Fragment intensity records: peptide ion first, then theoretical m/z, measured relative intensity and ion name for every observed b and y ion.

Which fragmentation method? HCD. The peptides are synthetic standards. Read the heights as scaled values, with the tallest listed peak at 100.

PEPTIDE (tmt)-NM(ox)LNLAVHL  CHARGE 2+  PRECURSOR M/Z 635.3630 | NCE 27
269.161 , 100 [y2];
344.213 , 1 [b1];
368.229 , 13 [y3];
439.266 , 4 [y4];
491.249 , 1 [b2];
552.350 , 2 [y5];
569.816 , 56 [b8^2+];
718.376 , 7 [b4];
831.460 , 7 [b5];
902.497 , 29 [b6];
1001.565 , 65 [b7]

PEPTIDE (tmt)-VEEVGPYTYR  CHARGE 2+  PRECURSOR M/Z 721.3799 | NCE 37
175.119 , 85 [y1];
329.239 , 31 [b1];
338.182 , 11 [y2];
458.281 , 38 [b2];
587.324 , 66 [b3];
686.392 , 35 [b4];
743.414 , 100 [b5];
756.367 , 23 [y6];
840.466 , 7 [b6];
855.436 , 40 [y7];
984.479 , 24 [y8];
1003.530 , 23 [b7];
1104.578 , 8 [b8];
1113.521 , 46 [y9]

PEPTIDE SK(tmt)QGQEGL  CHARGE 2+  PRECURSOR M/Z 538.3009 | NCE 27
132.102 , 18 [y1];
189.123 , 21 [y2];
315.692 , 9 [b4^2+];
318.166 , 35 [y3];
379.722 , 41 [b5^2+];
444.243 , 100 [b6^2+];
445.297 , 86 [b2];
446.225 , 8 [y4];
472.754 , 51 [b7^2+];
503.246 , 7 [y5];
573.356 , 58 [b3];
630.377 , 31 [b4];
758.436 , 89 [b5];
887.478 , 16 [b6];
944.500 , 3 [b7]

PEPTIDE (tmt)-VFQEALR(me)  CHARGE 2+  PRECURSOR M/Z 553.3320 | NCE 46
189.135 , 100 [y1];
302.219 , 6 [y2];
329.239 , 47 [b1];
373.256 , 19 [y3];
476.307 , 38 [b2];
502.298 , 4 [y4];
604.366 , 38 [b3];
630.357 , 3 [y5];
733.408 , 41 [b4];
777.425 , 11 [y6];
804.445 , 10 [b5]

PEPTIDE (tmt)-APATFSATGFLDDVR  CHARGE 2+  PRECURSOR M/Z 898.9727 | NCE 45
175.119 , 43 [y1];
274.187 , 100 [y2];
301.207 , 31 [b1];
389.214 , 13 [y3];
398.260 , 4 [b2];
469.297 , 6 [b3];
504.241 , 2 [y4];
570.345 , 7 [b4];
717.413 , 3 [b5];
804.445 , 2 [b6]

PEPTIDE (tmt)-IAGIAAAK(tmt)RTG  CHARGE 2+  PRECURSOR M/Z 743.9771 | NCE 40
333.188 , 10 [y3];
343.254 , 100 [b1];
414.291 , 43 [b2];
452.282 , 5 [y7^2+];
471.313 , 56 [b3];
537.335 , 4 [y9^2+];
572.854 , 6 [y10^2+];
577.887 , 7 [b8^2+];
584.397 , 27 [b4];
655.434 , 20 [b5];
655.937 , 7 [b9^2+];
690.446 , 4 [y4];
706.461 , 4 [b10^2+];
726.471 , 21 [b6];
761.483 , 8 [y5];
797.508 , 12 [b7];
832.520 , 14 [y6];
903.557 , 31 [y7];
1016.641 , 10 [y8];
1073.663 , 35 [y9];
1144.700 , 89 [y10]

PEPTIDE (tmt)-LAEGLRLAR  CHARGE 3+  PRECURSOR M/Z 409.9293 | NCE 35
175.119 , 38 [y1];
246.156 , 14 [y2];
258.174 , 3 [y4^2+];
343.227 , 100 [y6^2+];
359.240 , 39 [y3];
407.748 , 3 [y7^2+];
414.291 , 52 [b2];
435.274 , 24 [b6^2+];
443.267 , 27 [y8^2+];
491.816 , 8 [b7^2+];
515.341 , 11 [y4];
527.335 , 26 [b8^2+];
543.334 , 47 [b3];
600.355 , 48 [b4];
685.447 , 4 [y6];
713.440 , 9 [b5]

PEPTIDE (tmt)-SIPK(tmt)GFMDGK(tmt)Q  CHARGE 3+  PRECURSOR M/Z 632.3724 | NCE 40
147.076 , 21 [y1];
317.202 , 100 [b1];
430.286 , 59 [b2];
442.802 , 8 [b4^2+];
471.313 , 8 [b5^2+];
504.334 , 7 [y2];
544.847 , 11 [b6^2+];
561.356 , 91 [y3];
610.367 , 8 [b7^2+];
667.881 , 47 [b8^2+];
676.383 , 20 [y4];
684.889 , 8 [y8^2+];
733.416 , 62 [y9^2+];
789.958 , 8 [y10^2+];
807.423 , 12 [y5];
954.492 , 8 [y6];
1011.513 , 19 [y7]

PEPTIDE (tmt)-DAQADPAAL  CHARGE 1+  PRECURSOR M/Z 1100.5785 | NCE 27
345.197 , 4 [b1];
371.229 , 2 [y4];
416.234 , 3 [b2];
544.293 , 9 [b3];
615.330 , 10 [b4];
730.357 , 100 [b5];
827.410 , 2 [b6];
898.447 , 9 [b7];
969.484 , 14 [b8]

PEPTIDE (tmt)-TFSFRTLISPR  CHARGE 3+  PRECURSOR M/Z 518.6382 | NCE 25
175.119 , 29 [y1];
272.172 , 12 [y2];
293.190 , 3 [y5^2+];
331.218 , 6 [b1];
359.204 , 31 [y3];
421.764 , 4 [y7^2+];
434.748 , 87 [b5^2+];
472.288 , 50 [y4];
478.286 , 9 [b2];
485.271 , 16 [b6^2+];
495.298 , 14 [y8^2+];
538.814 , 4 [y9^2+];
541.813 , 16 [b7^2+];
565.318 , 24 [b3];
585.372 , 25 [y5];
598.355 , 33 [b8^2+];
612.348 , 15 [y10^2+];
641.871 , 100 [b9^2+];
686.420 , 52 [y6];
690.398 , 21 [b10^2+]

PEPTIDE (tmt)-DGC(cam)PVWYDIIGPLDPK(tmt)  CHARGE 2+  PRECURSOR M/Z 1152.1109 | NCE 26
345.197 , 4 [b1];
473.328 , 100 [y2];
562.249 , 5 [b3];
588.355 , 3 [y3];
758.370 , 8 [b5];
798.492 , 6 [y5];
855.514 , 18 [y6];
944.450 , 7 [b6];
968.598 , 5 [y7];
1081.682 , 10 [y8];
1107.513 , 7 [b7];
1196.709 , 5 [y9];
1222.540 , 15 [b8];
1335.624 , 9 [b9];
1359.772 , 4 [y10];
1448.708 , 21 [b10];
1505.730 , 8 [b11];
1545.851 , 4 [y11];
1715.866 , 2 [b13];
1741.973 , 2 [y13];
1830.893 , 55 [b14]

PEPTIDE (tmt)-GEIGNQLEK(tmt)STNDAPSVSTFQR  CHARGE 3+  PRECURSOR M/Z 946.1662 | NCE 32
175.119 , 20 [y1];
287.192 , 5 [b1];
303.178 , 3 [y2];
416.234 , 22 [b2];
450.246 , 3 [y3];
461.243 , 1 [y8^2+];
529.318 , 12 [b3];
551.294 , 3 [y4];
586.340 , 4 [b4];
638.326 , 8 [y5];
714.417 , 26 [b9^2+];
737.394 , 2 [y6];
757.933 , 12 [b10^2+];
808.456 , 7 [b11^2+];
824.426 , 2 [y7];
828.441 , 7 [b6];
865.478 , 9 [b12^2+];
883.965 , 15 [y14^2+];
921.479 , 21 [y8];
922.991 , 100 [b13^2+];
948.487 , 4 [y15^2+];
958.510 , 25 [b14^2+];
992.516 , 47 [y9];
1005.029 , 3 [y16^2+];
1050.552 , 3 [b16^2+];
1069.058 , 1 [y17^2+];
1070.568 , 6 [b8];
1100.087 , 3 [b17^2+];
1107.543 , 3 [y10];
1154.590 , 4 [y19^2+];
1211.132 , 3 [y20^2+];
1221.586 , 2 [y11];
1322.634 , 2 [y12];
1331.690 , 3 [b21^2+];
1409.666 , 2 [y13]

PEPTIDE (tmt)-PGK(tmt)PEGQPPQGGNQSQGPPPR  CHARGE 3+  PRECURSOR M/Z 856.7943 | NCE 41
175.119 , 13 [y1];
466.277 , 19 [y4];
484.302 , 31 [b5^2+];
512.813 , 26 [b6^2+];
523.299 , 30 [y5];
576.843 , 85 [b7^2+];
625.369 , 15 [b8^2+];
651.357 , 10 [y6];
660.326 , 15 [y13^2+];
708.853 , 61 [y14^2+];
738.389 , 17 [y7];
741.502 , 54 [b3];
866.448 , 15 [y8];
1024.619 , 20 [b6];
1037.512 , 25 [y10];
1094.534 , 70 [y11];
1152.678 , 48 [b7];
1222.592 , 30 [y12];
1319.645 , 91 [y13];
1416.698 , 100 [y14];
1601.778 , 15 [y16];
1827.873 , 15 [y18]

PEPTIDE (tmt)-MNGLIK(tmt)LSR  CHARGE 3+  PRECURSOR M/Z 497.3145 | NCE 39
175.119 , 100 [y1];
262.151 , 8 [y2];
361.211 , 17 [b1];
366.750 , 5 [y4^2+];
375.235 , 7 [y3];
423.292 , 5 [y5^2+];
475.254 , 8 [b2];
479.834 , 3 [y6^2+];
508.345 , 16 [y7^2+];
532.275 , 41 [b3];
558.354 , 86 [b6^2+];
565.366 , 31 [y8^2+];
614.896 , 32 [b7^2+];
645.359 , 43 [b4];
658.412 , 57 [b8^2+];
732.493 , 7 [y4];
758.443 , 13 [b5];
845.577 , 4 [y5];
1129.725 , 4 [y8]